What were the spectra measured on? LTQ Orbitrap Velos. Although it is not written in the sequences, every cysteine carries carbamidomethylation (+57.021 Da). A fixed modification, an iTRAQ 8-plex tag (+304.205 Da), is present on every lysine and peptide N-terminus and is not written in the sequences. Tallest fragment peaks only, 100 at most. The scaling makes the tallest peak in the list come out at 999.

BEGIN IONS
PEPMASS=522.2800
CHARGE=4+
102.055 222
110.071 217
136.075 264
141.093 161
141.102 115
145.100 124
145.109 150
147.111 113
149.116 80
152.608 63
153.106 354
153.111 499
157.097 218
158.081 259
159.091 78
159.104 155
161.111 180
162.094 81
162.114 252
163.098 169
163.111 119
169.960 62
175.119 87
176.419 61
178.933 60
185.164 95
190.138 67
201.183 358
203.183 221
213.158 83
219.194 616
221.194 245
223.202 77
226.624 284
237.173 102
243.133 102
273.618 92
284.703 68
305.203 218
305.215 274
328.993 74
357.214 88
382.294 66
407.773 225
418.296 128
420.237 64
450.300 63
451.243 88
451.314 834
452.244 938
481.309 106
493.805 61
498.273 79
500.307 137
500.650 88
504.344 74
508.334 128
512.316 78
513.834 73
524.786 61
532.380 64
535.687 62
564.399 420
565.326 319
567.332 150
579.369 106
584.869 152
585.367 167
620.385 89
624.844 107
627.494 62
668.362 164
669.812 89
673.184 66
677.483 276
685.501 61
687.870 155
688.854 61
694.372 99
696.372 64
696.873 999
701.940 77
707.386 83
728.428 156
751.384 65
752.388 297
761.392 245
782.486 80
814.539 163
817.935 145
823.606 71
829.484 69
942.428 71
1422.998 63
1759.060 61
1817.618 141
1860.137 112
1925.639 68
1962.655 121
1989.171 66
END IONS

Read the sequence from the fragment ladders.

The precursor at m/z 522.2800, charge 4+, has a neutral mass of 2085.091 Da.

y ions: C-terminus first, starting mass water plus a proton (19.018):
y1 451.314: +432.296 = K(+304.21)
y2 564.399: +113.085 = L/I
y3 677.483: +113.084 = L/I
y4 814.539: +137.056 = H
How far from the last y ion to MH+? 1271.56 = a gap, left open

Take a proton (1.007) as the start and read the b series from the N-terminus:
b1 452.244: +451.237 = M(+15.99) with the terminal +304.21
b2 565.326: +113.082 = L/I
b3 694.372: +129.046 = E
b4 751.384: +57.012 = G

b 751.384 plus y 814.539 differs from the neutral mass plus two protons by 521.18 = a gap, left open

That gives M[Oxidation]LEG[521.18]HLLK; these steps do not settle the rest. L = Leu or Ile.

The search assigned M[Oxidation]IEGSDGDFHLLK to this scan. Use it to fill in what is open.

Gap 521.18 -> SDGDF (521.176)
Calculated mass 2085.103 Da; observed 2085.091 Da.

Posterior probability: 0.99
Annotated peaks:
mz,ion
102.055,imm. E
110.071,imm. H
305.215,intact tag
407.773,y4(2+)
451.314,y1
452.244,b1
481.309,y5(2+)
564.399,y2
565.326,b2
567.332,y7(2+)
624.844,y8(2+)
668.362,y9(2+)
677.483,y3
687.870,y10-H2O(2+)
694.372,b3
696.873,y10(2+)
751.384,b4
752.388,y11-H2O(2+)
761.392,y11(2+)
814.539,y4
817.935,y12(2+)